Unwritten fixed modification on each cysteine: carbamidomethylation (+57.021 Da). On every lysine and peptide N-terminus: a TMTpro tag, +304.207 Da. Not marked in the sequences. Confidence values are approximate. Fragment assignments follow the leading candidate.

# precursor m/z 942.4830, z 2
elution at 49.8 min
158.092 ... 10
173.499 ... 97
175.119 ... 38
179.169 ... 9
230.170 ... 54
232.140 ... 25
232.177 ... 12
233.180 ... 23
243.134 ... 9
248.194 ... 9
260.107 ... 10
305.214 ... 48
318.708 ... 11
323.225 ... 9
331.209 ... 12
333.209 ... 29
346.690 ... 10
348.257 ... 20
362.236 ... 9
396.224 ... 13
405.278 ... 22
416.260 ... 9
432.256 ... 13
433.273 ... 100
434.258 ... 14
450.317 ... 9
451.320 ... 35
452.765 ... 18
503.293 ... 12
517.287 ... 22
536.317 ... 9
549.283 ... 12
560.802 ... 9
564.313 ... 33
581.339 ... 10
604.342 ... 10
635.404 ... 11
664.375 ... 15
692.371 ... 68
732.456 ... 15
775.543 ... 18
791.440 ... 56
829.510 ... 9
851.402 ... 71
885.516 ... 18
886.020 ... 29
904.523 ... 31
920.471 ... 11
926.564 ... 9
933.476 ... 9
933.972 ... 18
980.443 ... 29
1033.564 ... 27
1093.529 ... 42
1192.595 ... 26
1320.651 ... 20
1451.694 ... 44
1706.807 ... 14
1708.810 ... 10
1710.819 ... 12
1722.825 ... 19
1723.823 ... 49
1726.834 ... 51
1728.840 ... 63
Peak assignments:
ion	m/z
y1 +R	175.12
y2 +G	232.14
y3 +V	331.21
y4 +T	432.26
y5 +A	503.29
y6 +T	604.34
y8 +SC	851.40
y9 +E	980.44
y10 +L	1093.53
y11 +V	1192.60
y12 +Q	1320.65
y13 +M	1451.69
b1 +Q	433.27
b2 +M	564.31
b3 +Q	692.37
b4 +V	791.44
b5 +L	904.52
b6 +E	1033.56
y1-NH3	158.09
a1	405.28
a2	536.32
a3	664.38
prec-H2O(2+)	933.48
prec-NH3(2+)	933.97
int LE	243.13
int MQ	260.11
whole tag	305.21
Possible sequences:
1. QMQVLESCTATVGR (almost certain, 99%)
PTMs: only the fixed ones | Molecular formula: C71[13C]7H135N21[15N]2O26S2 | Precursor error: -2.7 ppm | Bonds covered: 12 of 13 | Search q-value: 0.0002 | Protein match: Large ribosomal subunit protein uL2m (Mrpl2, Q498T4) | Location: 232-245 | Taxon: Rattus norvegicus | Residues the ladder does not order: S7-C8

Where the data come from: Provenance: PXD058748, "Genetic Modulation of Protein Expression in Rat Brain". Organism: Rattus norvegicus. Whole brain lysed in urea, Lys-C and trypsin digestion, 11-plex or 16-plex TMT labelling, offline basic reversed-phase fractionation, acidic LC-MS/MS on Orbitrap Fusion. Conditions of this sample: material: whole brain. Protease used: trypsin. Recorded with HCD fragmentation (instrument: Orbitrap Fusion).